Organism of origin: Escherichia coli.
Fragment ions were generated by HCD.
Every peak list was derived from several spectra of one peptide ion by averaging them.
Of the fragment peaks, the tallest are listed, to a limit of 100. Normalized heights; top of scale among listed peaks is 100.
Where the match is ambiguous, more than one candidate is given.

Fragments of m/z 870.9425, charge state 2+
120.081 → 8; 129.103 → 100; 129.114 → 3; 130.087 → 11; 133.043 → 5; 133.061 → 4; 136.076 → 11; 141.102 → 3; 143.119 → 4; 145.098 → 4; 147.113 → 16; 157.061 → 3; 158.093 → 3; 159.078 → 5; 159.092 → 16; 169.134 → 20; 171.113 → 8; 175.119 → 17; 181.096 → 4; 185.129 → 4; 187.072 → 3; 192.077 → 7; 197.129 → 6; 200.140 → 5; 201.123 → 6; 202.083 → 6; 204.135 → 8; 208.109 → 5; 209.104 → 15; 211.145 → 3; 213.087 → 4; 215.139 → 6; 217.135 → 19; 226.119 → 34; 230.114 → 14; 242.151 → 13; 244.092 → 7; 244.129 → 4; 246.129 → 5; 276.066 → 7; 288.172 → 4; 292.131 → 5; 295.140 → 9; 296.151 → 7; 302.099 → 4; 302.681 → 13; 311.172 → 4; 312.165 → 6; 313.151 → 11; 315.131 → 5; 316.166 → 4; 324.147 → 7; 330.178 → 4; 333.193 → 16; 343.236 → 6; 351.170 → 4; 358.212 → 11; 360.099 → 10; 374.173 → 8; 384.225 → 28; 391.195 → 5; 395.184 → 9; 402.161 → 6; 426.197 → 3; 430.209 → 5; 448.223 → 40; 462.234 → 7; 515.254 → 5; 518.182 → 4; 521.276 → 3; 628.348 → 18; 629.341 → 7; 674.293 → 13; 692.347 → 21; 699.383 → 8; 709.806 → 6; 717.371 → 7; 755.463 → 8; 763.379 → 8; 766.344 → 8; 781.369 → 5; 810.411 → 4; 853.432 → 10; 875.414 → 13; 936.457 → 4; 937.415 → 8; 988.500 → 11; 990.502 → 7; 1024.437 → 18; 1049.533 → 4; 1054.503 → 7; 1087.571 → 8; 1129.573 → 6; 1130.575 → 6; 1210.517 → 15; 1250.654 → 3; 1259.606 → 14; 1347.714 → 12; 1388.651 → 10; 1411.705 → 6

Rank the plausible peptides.
SNKPFIYQAPFPM(+15.99)GK
Probability: 99%

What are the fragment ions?
147.113,y1
204.135,y2
351.170,y3
448.223,y4
692.347,y6
763.379,y7
1054.503,y9
1411.705,y12
202.083,b2
330.178,b3
1049.533,b9
129.103,y1-H2O
130.087,y1-NH3
384.225,y4-CH4SO
430.209,y4-H2O
628.348,y6-CH4SO
699.383,y7-CH4SO
990.502,y9-CH4SO
1250.654,y11-CH4SO
1347.714,y12-CH4SO
312.165,b3-H2O
313.151,b3-NH3
1129.573,b10-NH3
120.081,F immonium
136.076,Y immonium
629.341,y6-CH4SO+i
1130.575,b10-NH3+i

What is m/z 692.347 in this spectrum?
At m/z 692.347 the ion is y6, which denotes the last 6 residues (PFPMGK), charge 1+.